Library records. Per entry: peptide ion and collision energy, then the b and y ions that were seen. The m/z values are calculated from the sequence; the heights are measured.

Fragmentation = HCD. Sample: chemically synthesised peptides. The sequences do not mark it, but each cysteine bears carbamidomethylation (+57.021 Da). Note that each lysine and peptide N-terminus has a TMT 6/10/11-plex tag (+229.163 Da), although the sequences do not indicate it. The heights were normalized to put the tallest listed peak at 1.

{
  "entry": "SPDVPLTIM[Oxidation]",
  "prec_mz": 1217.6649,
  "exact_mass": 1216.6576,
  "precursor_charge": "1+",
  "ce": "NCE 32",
  "mz": [166.053, 279.137, 317.202, 380.185, 529.282, 590.322, 628.350, 689.390, 725.403, 838.487, 901.470, 939.535, 1052.619],
  "intensity": [0.030, 0.020, 0.150, 0.020, 1.000, 0.150, 0.630, 0.010, 0.080, 0.160, 0.020, 0.180, 0.100],
  "ion": ["y_1", "y_2", "b_1", "y_3", "b_3", "y_5", "b_4", "y_6", "b_5", "b_6", "y_8", "b_7", "b_8"]
}

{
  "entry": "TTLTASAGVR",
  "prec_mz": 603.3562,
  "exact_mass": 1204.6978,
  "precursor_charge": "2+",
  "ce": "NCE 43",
  "mz": [175.119, 274.187, 331.218, 402.246, 432.266, 489.278, 545.350, 560.315, 646.397, 661.363, 717.434, 774.447, 804.466, 875.504, 932.525],
  "intensity": [1.000, 0.040, 0.340, 0.110, 0.320, 0.080, 0.290, 0.150, 0.330, 0.180, 0.250, 0.160, 0.210, 0.280, 0.250],
  "ion": ["y_1", "y_2", "b_1", "y_4", "b_2", "y_5", "b_3", "y_6", "b_4", "y_7", "b_5", "y_8", "b_6", "b_7", "b_8"]
}

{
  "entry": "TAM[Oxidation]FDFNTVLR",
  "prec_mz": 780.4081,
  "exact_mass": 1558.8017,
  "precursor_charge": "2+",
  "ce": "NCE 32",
  "mz": [175.119, 288.203, 331.218, 387.271, 402.255, 488.319, 549.290, 602.362, 696.359, 811.386, 864.457, 958.454, 1011.526, 1072.497, 1173.545, 1229.598, 1272.613],
  "intensity": [1.000, 0.140, 0.700, 0.110, 0.450, 0.060, 0.140, 0.070, 0.060, 0.380, 0.140, 0.060, 0.140, 0.060, 0.040, 0.050, 0.040],
  "ion": ["y_1", "y_2", "b_1", "y_3", "b_2", "y_4", "b_3", "y_5", "b_4", "b_5", "y_7", "b_6", "y_8", "b_7", "b_8", "y_10", "b_9"]
}

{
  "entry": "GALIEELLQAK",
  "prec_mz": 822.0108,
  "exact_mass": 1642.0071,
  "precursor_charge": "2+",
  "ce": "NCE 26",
  "mz": [287.192, 358.229, 376.276, 447.313, 471.313, 575.371, 584.397, 688.456, 713.440, 801.540, 842.482, 930.582, 955.566, 1059.625, 1068.650, 1172.709, 1196.709, 1267.746, 1285.793, 1356.830],
  "intensity": [0.140, 0.390, 0.970, 1.000, 0.720, 0.890, 0.820, 0.580, 0.520, 0.410, 0.420, 0.340, 0.430, 0.420, 0.430, 0.260, 0.330, 0.280, 0.180, 0.060],
  "ion": ["b_1", "b_2", "y_1", "y_2", "b_3", "y_3", "b_4", "y_4", "b_5", "y_5", "b_6", "y_6", "b_7", "y_7", "b_8", "y_8", "b_9", "b_10", "y_9", "y_10"]
}

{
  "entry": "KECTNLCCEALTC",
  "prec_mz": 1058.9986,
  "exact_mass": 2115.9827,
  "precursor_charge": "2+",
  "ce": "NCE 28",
  "mz": [179.048, 280.096, 393.180, 464.217, 587.428, 602.842, 682.857, 716.471, 762.872, 827.394, 862.912, 913.321, 919.454, 969.978, 1091.592, 1204.676, 1364.707, 1653.780, 1724.817, 1837.901],
  "intensity": [0.070, 0.170, 0.040, 0.020, 0.030, 0.030, 0.050, 0.020, 0.070, 0.430, 1.000, 0.010, 0.720, 0.390, 0.030, 0.050, 0.030, 0.020, 0.020, 0.010],
  "ion": ["y_1", "y_2", "y_3", "y_4", "b_1", "b_6^2", "b_7^2", "b_2", "b_8^2", "b_9^2", "b_10^2", "y_7", "b_11^2", "b_12^2", "b_5", "b_6", "b_7", "b_9", "b_10", "b_11"]
}

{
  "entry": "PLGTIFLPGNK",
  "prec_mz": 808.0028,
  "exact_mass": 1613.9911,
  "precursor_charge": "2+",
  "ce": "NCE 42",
  "mz": [327.223, 376.276, 440.307, 497.328, 547.340, 598.376, 644.393, 711.460, 757.477, 858.529, 904.545, 971.613, 1017.629, 1175.699],
  "intensity": [0.040, 0.210, 0.230, 0.230, 0.090, 0.520, 1.000, 0.360, 0.130, 0.360, 0.070, 0.100, 0.020, 0.020],
  "ion": ["b_1", "y_1", "b_2", "b_3", "y_3", "b_4", "y_4", "b_5", "y_5", "b_6", "y_6", "b_7", "y_7", "y_9"]
}